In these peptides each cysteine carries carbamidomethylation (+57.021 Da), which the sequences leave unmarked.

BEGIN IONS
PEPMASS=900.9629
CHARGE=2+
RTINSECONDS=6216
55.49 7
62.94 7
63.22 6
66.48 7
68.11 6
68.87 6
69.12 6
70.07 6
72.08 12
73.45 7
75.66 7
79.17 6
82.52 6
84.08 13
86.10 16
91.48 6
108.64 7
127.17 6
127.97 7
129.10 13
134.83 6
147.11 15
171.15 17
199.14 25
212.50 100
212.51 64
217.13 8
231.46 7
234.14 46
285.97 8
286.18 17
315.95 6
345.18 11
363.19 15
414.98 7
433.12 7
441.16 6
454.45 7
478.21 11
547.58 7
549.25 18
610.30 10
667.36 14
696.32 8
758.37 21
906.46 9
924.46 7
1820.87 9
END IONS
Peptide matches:
1. VVSPFHDIPLFADESK (firm)
PTMs: none | Elemental formula: C84H125N19O25 | Mass error: +1.0 ppm | Bond coverage: 10 of 15 | Neutral mass: 1799.911 Da | Order not shown by the fragments: P4-H6, D7-I8, P9-L10
Fragment annotation:
147.11	y1
234.14	y2
363.19	y3
478.21	y4
549.25	y5
696.32	y6
906.46	y8
758.37	y13(2+)
199.14	b2
286.18	b3
667.36	b6
129.10	y1-H2O
345.18	y3-H2O
171.15	a2
610.30	int PFHDI
70.07	Imm-P
72.08	Imm-V
84.08	Imm-K-NH3
86.10	Imm-L/I

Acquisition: Organism of origin: Cryptococcus neoformans VNI. Sample conditions: strain: clinical isolate 2807 (VNI); material: cytoplasmic protein extract of yeast cells; medium: minimal medium. Proteolysis was carried out with trypsin. Acquisition was done on Q Exactive HF.